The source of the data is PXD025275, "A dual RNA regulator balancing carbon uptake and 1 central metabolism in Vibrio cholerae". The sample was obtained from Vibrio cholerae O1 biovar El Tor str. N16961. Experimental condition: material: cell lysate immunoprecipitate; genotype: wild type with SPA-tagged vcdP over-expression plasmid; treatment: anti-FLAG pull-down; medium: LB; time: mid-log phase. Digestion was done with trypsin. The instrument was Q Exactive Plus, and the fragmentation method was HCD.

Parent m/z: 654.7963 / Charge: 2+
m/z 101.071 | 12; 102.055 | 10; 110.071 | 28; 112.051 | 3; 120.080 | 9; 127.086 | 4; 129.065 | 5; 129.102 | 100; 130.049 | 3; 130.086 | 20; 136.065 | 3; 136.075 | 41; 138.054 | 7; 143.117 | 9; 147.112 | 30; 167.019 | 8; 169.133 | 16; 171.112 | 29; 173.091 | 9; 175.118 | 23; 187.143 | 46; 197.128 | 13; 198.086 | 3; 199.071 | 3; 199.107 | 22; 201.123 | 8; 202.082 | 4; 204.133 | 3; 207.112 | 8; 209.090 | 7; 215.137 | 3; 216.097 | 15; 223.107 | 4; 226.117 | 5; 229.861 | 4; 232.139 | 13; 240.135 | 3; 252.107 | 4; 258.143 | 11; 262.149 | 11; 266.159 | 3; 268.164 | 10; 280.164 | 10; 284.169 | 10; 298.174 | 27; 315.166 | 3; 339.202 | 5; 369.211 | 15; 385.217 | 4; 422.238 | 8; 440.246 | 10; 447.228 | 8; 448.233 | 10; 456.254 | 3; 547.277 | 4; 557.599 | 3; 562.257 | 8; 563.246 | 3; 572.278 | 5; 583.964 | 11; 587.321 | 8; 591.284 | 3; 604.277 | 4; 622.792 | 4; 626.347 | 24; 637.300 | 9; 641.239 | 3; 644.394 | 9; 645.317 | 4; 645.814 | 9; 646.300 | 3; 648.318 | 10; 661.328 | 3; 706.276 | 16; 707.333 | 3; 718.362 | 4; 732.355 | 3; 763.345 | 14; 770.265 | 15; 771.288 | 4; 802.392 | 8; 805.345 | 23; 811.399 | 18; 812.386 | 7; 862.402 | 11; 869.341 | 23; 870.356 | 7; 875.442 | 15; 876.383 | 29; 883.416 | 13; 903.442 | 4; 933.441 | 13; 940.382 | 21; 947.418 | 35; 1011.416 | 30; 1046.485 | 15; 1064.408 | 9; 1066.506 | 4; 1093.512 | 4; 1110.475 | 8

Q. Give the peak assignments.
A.
m/z 102.06: imm E
m/z 171.11: a2
m/z 175.12: y1
m/z 199.11: b2
m/z 232.14: y2
m/z 268.16: internal-PVA
m/z 280.16: b3-18
m/z 298.17: b3
m/z 339.20: internal-PVAA
m/z 369.21: b4
m/z 422.24: b5-18
m/z 440.25: b5
m/z 604.28: y11^2
m/z 641.24: y5
m/z 706.28: y6-64
m/z 770.27: y6
m/z 805.35: y7-64
m/z 869.34: y7
m/z 876.38: y8-64
m/z 940.38: y8
m/z 947.42: y9-64
m/z 1011.42: y9
m/z 1046.49: y10-64
m/z 1110.48: y10

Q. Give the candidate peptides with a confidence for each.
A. TPVAAVEM[+15.9949]M[+15.9949]DGR
Certainty: 99%

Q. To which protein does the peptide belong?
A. D-lactate dehydrogenase (cytochrome) (VC_A0985, Q9KKW5), residues 298 to 309.

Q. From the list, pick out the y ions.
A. y1, y2, y5, y6, y7, y8, y9, y10 and y11.

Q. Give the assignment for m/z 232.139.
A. You are looking at y2 at m/z 232.139, which corresponds to the last 2 residues (GR), charge 1+.

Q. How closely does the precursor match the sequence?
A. The expected m/z is 654.7998, making the error -5.3 ppm.